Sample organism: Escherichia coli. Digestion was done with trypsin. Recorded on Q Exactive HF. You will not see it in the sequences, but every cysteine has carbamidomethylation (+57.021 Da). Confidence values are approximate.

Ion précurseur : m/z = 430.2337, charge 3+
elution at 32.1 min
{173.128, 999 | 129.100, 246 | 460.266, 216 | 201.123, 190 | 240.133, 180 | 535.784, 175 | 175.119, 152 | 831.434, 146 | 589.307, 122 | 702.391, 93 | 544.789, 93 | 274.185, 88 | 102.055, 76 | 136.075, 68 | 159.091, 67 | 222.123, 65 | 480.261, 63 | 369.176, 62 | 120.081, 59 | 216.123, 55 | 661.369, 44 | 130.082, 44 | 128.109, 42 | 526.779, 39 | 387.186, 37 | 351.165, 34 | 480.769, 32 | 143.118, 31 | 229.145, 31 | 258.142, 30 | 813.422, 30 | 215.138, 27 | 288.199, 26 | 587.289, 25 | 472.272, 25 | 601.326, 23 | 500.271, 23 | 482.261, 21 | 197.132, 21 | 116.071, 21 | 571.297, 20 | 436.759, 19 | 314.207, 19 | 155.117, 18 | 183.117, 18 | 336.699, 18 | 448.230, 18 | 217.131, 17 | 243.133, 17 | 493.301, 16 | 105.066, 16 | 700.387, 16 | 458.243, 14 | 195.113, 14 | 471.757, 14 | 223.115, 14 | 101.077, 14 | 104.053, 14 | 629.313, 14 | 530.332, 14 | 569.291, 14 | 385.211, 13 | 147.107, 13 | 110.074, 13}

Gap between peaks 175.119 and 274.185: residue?
With a residue mass of 99.068, valine (V) matches the gap of 99.066.

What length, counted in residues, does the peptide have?
Its length is 10 residues.

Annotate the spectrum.
y1 = 175.119; y2 = 274.185; y3 = 460.266; y4 = 589.307; y5 = 702.391; y6 = 831.434; y8(2+) = 544.789; y9(2+) = 601.326; b2 = 201.123; b6 = 700.387; y3-17(2+) = 222.123; y4-18 = 571.297; y6-18 = 813.422; y7-17(2+) = 471.757; y8-18(2+) = 535.784; b5-18 = 569.291; a2 = 173.128; int. IE-28 = 215.138; int. EK-18 = 240.133; int. IE = 243.133; int. EK = 258.142; int. EKE-18 = 369.176; int. EKE = 387.186; int. IEKE = 500.271; imm E = 102.055; imm W = 159.091

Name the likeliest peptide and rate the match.
SIEKELEWVR - very strong, 99%

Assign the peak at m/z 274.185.
What appears at m/z 274.185 is y2, namely the last 2 residues (VR), charge 1+.